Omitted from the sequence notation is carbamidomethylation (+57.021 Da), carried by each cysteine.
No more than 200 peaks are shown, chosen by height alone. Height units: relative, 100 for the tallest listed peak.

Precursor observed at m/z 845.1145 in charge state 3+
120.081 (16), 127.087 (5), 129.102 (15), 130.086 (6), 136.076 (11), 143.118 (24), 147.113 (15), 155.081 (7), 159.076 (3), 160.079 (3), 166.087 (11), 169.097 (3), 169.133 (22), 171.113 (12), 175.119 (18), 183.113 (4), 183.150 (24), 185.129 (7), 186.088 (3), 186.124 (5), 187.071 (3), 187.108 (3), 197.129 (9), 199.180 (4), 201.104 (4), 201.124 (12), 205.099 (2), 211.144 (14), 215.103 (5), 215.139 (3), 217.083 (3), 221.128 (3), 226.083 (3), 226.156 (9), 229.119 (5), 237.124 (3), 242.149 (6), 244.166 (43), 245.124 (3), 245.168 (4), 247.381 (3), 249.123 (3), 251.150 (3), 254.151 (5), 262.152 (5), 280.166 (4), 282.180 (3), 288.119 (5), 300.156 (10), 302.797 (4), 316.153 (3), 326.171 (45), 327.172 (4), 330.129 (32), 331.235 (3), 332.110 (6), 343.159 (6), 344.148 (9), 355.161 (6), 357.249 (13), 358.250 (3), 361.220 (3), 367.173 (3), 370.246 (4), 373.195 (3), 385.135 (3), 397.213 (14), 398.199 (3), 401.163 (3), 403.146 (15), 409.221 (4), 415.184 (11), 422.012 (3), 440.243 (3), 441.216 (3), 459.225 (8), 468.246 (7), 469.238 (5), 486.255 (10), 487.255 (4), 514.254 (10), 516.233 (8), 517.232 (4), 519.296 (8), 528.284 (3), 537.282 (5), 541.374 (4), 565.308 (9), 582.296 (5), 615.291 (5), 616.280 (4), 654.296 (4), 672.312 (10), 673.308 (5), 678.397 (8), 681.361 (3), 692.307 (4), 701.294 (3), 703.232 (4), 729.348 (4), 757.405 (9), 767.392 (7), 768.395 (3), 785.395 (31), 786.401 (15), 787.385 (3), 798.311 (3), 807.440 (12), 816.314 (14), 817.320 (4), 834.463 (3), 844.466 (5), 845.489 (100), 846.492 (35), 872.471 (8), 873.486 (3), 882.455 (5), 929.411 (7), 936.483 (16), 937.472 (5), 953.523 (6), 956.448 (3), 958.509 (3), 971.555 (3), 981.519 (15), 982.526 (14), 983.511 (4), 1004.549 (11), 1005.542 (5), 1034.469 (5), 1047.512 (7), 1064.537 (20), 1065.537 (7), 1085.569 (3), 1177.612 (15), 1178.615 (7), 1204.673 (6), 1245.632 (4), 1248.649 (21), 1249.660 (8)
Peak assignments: immonium F at 120.081, y1-H2O at 129.102, y1-NH3 at 130.086, y1 at 147.113, a2 at 221.128, y2-H2O at 226.156, y2 at 244.166, y2 13C at 245.168, b2 at 249.123, TDA internal at 288.119, LDA internal at 300.156, VDT internal at 316.153, PLD internal at 326.171, PLD internal 13C at 327.172, DTD internal at 332.110, y3 at 357.249, y3 13C at 358.250, TQH internal at 367.173, DTDA internal at 403.146, HTGI internal at 409.221, PLDAA internal at 468.246, y5 at 541.374, b5 at 615.291, b6-H2O at 654.296, b6 at 672.312, a7 at 757.405, b7-H2O at 767.392, b7-H2O 13C at 768.395, b7 at 785.395, b7 13C at 786.401, y8 at 872.471, b8 at 882.455, y9-H2O at 953.523, y9 at 971.555, b9 at 981.519, b9 13C at 982.526
Best match: FTQHTGIPVPLDAANVDTDAIIPK
Estimated probability: 90%
Modified residues: none; Formula: C114H181N29O36; Calculated monoisotopic mass: 2532.3224 Da; Precursor mass error: -0.3 ppm; Matched intensity: 31%; Bond coverage: 12 of 23; Organism: Proteus mirabilis; Measured neutral mass: 2532.322 Da; Stretches of unproven order: F1-T2, Q3-T5, P10-N15, D17-D19, A20-I21
Apparently also in the isolation window: VDDIALQEELGFVSR (2+, m/z 845.93): y1 at 175.119, b2 at 215.103, y2 at 262.152, b3 at 330.129, y3 at 361.220, b5 at 514.254, y5 at 565.308, y6 at 678.397, y7 at 807.440, y8 at 936.483, y9 at 1064.537

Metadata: The study covers Candida albicans and Proteus mirabilis HI4320. Sample conditions: strain: HI4320; medium: KBM cell culture medium; treatment: none (unconditioned medium); time: 5 h. The digest was prepared with trypsin. Spectra from Q Exactive HF.